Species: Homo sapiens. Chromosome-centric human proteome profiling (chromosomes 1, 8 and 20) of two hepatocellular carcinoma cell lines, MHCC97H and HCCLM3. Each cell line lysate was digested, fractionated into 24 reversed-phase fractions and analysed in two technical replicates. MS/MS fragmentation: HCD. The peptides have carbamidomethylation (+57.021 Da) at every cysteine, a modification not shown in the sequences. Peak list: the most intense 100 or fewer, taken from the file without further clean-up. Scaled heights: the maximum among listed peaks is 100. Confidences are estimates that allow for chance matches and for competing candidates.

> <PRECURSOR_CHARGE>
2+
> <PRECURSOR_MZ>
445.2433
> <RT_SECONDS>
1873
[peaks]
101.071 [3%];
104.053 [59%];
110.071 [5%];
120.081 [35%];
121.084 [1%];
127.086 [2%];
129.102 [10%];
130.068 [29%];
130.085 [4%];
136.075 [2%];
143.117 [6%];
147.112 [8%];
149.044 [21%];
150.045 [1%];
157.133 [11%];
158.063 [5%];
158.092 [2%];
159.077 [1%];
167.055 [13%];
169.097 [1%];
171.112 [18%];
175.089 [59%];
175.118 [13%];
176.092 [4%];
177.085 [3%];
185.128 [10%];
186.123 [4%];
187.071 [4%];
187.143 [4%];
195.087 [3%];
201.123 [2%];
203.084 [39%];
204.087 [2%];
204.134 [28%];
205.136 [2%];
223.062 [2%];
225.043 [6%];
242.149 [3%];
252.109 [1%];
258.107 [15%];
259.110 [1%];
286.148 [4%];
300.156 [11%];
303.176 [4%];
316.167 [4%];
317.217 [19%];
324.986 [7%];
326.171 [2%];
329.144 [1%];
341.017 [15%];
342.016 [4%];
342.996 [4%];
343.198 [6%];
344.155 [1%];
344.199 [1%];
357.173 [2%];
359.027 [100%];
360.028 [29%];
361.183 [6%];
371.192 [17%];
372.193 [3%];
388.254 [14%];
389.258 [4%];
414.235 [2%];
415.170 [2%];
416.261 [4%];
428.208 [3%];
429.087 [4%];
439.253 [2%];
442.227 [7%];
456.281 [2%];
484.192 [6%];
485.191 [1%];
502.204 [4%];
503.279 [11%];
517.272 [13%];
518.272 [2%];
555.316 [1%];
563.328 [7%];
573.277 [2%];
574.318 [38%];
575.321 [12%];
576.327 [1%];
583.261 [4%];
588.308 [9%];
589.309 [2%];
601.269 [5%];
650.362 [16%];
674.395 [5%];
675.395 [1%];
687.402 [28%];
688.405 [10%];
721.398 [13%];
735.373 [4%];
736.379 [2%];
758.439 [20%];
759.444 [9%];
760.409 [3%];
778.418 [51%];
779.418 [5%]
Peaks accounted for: 147.112: y1 | 204.134: y2 | 317.217: y3 | 388.254: y4 | 503.279: y5 | 574.318: y6 | 687.402: y7 | 758.439: y8 | 203.084: b2 | 316.167: b3 | 129.102: y1-H2O | 130.085: y1-NH3 | 186.123: y2-H2O | 175.089: a2 | 242.149: internal ALG | 258.107: internal ADA | 300.156: internal IAD | 357.173: internal DALG | 371.192: internal AIAD | 104.053: immonium M | 176.092: a2 isotope | 204.087: b2 isotope | 205.136: y2 isotope | 259.110: internal ADA isotope | 372.193: internal AIAD isotope | 389.258: y4 isotope | 575.321: y6 isotope | 576.327: y6 2nd isotope | 688.405: y7 isotope | 759.444: y8 isotope
Peptide candidates:
1. MAIADALGK (confident)
Modifications: none
Elemental formula: C38H68N10O12S
Mass error: -2.1 ppm
Intensity explained: 43%
Observed mass: 888.472 Da
Order taken from the database: none